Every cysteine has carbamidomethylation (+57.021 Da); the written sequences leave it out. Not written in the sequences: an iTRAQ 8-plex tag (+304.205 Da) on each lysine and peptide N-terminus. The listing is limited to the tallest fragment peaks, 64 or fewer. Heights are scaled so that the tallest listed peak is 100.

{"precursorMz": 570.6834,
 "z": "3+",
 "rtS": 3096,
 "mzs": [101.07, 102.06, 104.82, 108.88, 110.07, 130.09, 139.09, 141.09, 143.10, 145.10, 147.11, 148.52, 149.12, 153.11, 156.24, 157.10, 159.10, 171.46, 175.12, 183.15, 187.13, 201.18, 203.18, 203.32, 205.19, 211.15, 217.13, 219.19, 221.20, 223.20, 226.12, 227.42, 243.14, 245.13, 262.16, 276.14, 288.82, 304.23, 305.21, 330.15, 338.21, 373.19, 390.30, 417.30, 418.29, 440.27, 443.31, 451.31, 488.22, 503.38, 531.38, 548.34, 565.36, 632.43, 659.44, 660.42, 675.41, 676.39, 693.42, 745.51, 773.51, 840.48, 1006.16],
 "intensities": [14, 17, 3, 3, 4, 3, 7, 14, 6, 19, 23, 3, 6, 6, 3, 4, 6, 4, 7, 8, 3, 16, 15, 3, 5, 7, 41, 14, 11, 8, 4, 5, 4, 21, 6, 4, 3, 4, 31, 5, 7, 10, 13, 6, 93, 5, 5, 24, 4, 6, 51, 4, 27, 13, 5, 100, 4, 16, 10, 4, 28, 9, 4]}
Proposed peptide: IIELPFQNK
Reliability: 0.99
PTMs: only the fixed ones
Formula: C66[13C]14H132N18[15N]2O20
Intensity explained: 61%
Order not fixed by the main ion series: none
Peaks accounted for:
ion	m/z
imm(Q)	101.07
imm(E)	102.06
int(PF-CO)	217.13
int(PF)	245.13
int(PFQ)	373.19
a1	390.30
b1	418.29
y1	451.31
a2	503.38
b2	531.38
y2-NH3	548.34
y2	565.36
a3	632.43
b3	660.42
y3-NH3	676.39
y3	693.42
a4	745.51
b4	773.51
y4	840.48

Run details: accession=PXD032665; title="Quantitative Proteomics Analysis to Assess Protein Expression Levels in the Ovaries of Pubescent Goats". The sample was prepared from Capra hircus. The sample: strain: Anhui white goat; material: ovary; itraq mix: prepubertal and pubertal ovaries. The peptides come from proteins digested with trypsin. The data come from Q Exactive HF.